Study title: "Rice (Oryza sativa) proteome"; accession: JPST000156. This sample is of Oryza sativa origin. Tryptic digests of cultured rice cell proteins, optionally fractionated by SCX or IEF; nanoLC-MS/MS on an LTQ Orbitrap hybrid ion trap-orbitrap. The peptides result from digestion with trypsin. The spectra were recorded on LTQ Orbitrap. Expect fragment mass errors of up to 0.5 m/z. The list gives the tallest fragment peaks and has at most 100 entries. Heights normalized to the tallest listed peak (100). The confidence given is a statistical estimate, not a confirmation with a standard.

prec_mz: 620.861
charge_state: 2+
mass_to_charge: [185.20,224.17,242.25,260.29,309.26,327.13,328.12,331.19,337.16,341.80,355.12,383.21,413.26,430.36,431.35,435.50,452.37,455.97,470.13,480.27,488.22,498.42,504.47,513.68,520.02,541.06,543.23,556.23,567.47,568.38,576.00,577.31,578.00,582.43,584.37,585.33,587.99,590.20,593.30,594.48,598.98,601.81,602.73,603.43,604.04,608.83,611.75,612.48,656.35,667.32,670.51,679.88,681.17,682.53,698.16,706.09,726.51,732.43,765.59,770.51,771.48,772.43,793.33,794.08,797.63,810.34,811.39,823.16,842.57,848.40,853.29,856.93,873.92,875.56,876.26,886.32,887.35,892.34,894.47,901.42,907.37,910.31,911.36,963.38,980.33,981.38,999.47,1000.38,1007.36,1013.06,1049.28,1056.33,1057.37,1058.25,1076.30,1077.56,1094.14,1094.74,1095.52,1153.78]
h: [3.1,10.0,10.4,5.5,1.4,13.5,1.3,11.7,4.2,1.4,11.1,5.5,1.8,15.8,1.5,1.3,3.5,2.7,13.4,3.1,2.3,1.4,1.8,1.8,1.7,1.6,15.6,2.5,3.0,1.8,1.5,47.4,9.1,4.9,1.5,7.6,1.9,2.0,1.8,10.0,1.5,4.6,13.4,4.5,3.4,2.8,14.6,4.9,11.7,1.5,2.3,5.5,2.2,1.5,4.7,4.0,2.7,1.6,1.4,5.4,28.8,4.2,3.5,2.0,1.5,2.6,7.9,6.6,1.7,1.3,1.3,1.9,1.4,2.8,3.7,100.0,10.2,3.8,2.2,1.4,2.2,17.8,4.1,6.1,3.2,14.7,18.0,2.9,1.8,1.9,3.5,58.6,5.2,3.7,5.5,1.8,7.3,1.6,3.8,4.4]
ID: SPGLDDILVALK
Match probability: 0.99
Modified residues: none
Theoretical neutral mass: 1239.7075 Da
Intensity explained: 70%
Backbone bonds with an ion: 10 of 11
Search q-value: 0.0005
Neutral mass: 1239.707 Da
Order not fixed by the main ion series: L11-K12
Interpreted peaks:
* 224.17 = b3-H2O
* 242.25 = b3 or y2-H2O
* 260.29 = y2
* 327.13 = a4
* 331.19 = y3
* 337.16 = b4-H2O
* 355.12 = b4
* 430.36 = y4
* 431.35 = y4 iso1
* 470.13 = b5
* 543.23 = y5
* 577.31 = y11^2+
* 585.33 = b6
* 611.75 = parent-H2O^2+
* 656.35 = y6
* 698.16 = b7
* 771.48 = y7
* 772.43 = y7 iso1
* 793.33 = b8-H2O
* 811.39 = b8
* 886.32 = y8
* 887.35 = y8 iso1
* 892.34 = b9-H2O
* 910.31 = b9
* 911.36 = b9 iso1
* 963.38 = b10-H2O
* 981.38 = b10
* 999.47 = y9
* 1000.38 = y9 iso1
* 1056.33 = y10
* 1057.37 = y10 iso1